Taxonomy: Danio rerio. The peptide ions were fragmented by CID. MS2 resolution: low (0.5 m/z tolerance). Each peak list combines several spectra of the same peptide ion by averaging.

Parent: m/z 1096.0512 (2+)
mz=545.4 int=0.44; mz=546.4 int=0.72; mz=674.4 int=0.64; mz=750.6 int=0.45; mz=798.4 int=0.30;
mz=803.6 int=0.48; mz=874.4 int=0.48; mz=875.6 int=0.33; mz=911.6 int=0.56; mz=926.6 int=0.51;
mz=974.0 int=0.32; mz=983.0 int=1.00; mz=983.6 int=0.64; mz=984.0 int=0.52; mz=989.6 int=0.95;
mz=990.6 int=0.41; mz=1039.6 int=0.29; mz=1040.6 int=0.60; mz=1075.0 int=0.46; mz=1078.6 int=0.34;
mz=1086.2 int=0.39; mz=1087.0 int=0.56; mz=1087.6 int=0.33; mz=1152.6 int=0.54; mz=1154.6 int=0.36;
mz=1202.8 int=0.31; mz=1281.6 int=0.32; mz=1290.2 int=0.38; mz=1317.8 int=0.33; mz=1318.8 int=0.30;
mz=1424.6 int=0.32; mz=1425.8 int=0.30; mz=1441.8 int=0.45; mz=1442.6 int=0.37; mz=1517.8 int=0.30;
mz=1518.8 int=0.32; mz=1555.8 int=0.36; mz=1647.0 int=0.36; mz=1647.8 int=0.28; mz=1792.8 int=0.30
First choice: LLPIEALC[Carbamidomethyl]EYDAEEGSILR
Estimated probability: 0.99
Modifications: carbamidomethylation on C8; Share of listed intensity explained: 54%; Stretches of unproven order: P3-L7, G15-R19
Fragment matches:
- 545.4: y5
- 674.4: y6
- 750.6: b7
- 803.6: y7
- 874.4: y8
- 875.6: y8 isotope
- 983.0: y17(2+)
- 989.6: y9
- 990.6: y9 isotope
- 1039.6: b9
- 1087.0: prec-H2O(2+)
- 1152.6: y10
- 1202.8: b10
- 1281.6: y11
- 1317.8: b11
- 1318.8: b11 isotope
- 1441.8: y12
- 1517.8: b13
- 1518.8: b13 isotope
- 1647.0: b14
- 1647.8: b14 isotope